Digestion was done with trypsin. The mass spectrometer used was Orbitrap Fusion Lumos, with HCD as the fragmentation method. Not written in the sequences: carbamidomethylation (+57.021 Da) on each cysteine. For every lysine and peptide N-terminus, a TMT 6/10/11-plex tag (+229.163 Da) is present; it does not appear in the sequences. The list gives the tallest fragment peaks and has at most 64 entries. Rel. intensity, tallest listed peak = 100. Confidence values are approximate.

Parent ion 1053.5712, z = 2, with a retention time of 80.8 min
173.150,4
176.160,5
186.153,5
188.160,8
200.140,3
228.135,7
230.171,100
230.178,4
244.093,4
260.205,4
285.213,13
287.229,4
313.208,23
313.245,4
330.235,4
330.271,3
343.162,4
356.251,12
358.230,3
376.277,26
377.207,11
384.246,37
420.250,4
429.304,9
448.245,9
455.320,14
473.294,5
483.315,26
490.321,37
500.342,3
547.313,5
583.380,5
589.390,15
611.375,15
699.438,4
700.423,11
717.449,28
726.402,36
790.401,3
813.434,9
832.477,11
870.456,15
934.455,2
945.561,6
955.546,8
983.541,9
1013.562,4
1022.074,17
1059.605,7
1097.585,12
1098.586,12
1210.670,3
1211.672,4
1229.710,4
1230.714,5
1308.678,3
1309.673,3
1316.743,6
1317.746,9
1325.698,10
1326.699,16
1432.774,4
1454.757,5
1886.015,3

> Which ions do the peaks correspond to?
* 376.277 = y1
* 490.321 = y2
* 589.390 = y3
* 717.449 = y4
* 832.477 = y5
* 945.561 = y6
* 1059.605 = y7
* 1229.710 = y9
* 1316.743 = y10
* 377.207 = b1
* 448.245 = b2
* 547.313 = b3
* 790.401 = b5
* 934.455 = b7
* 473.294 = y2-NH3
* 699.438 = y4-H2O
* 700.423 = y4-NH3
* 384.246 = b2-CH4SO
* 483.315 = b3-CH4SO
* 611.375 = b4-CH4SO
* 726.402 = b5-CH4SO
* 813.434 = b6-CH4SO
* 870.456 = b7-CH4SO
* 983.541 = b8-CH4SO
* 1097.585 = b9-CH4SO
* 1210.670 = b10-CH4SO
* 1325.698 = b11-CH4SO
* 420.250 = a2
* 343.162 = internal-VQD
* 230.171 = whole tag
* 1098.586 = b9-CH4SO isotope
* 1230.714 = y9 isotope
* 1317.746 = y10 isotope
* 1326.699 = b11-CH4SO isotope

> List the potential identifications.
{"M[+15.9949]AVQDSGLNLDQVNK": "99%"}

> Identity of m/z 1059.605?
m/z 1059.605: y7, the last 7 residues (NLDQVNK), charge 1+.